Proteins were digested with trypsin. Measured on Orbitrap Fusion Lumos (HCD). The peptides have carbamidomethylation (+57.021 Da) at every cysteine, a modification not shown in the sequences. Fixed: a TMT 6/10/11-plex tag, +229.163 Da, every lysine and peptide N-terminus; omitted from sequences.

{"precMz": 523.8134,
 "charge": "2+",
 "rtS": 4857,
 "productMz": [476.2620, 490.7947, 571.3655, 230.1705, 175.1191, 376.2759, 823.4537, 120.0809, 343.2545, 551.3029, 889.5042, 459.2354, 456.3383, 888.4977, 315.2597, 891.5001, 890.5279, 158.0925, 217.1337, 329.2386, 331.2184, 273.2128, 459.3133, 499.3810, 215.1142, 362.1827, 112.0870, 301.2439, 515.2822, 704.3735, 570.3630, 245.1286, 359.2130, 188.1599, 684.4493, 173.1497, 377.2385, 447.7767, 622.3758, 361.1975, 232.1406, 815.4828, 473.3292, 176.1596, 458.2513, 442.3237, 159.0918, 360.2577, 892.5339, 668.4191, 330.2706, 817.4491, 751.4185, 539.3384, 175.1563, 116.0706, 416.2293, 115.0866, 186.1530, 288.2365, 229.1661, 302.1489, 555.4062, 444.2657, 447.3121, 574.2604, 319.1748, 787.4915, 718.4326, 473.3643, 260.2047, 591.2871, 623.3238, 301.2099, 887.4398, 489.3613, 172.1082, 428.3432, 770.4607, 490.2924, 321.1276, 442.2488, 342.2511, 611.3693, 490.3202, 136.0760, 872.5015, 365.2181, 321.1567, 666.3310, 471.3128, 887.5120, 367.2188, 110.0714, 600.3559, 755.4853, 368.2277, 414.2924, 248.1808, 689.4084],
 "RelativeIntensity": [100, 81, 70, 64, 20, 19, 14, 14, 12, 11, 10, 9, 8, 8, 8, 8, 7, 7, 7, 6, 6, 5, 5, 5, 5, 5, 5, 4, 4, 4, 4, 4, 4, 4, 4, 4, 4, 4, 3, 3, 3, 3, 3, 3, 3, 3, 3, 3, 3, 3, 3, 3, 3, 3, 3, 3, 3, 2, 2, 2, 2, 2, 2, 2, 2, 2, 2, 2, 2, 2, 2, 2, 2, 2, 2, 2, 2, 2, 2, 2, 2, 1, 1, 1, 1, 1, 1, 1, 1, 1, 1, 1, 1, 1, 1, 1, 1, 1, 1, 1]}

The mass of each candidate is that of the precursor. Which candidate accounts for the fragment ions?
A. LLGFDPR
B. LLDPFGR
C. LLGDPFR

Candidate B: LLDPFGR. b and y ions matched to peaks: 6 for A, 11 for B and 6 for C.

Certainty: secure
Fragment annotation: {"112.09": "R-NH3 immonium", "120.08": "F immonium", "158.09": "y(1)-NH3", "175.12": "y(1)", "215.11": "y(2)-NH3", "217.13": "int PF-CO", "230.17": "cleaved tag", "232.14": "y(2)", "245.13": "int PF", "302.15": "int PFG", "315.26": "a(1)", "343.25": "b(1)", "361.20": "y(3)-H2O", "362.18": "y(3)-NH3", "428.34": "a(2)", "456.34": "b(2)", "458.25": "y(4)-H2O", "459.24": "y(4)-NH3", "476.26": "y(4)", "571.37": "b(3)", "574.26": "y(5)-NH3", "591.29": "y(5)", "668.42": "b(4)", "704.37": "y(6)", "787.49": "a(5)", "815.48": "b(5)", "872.50": "b(6)"}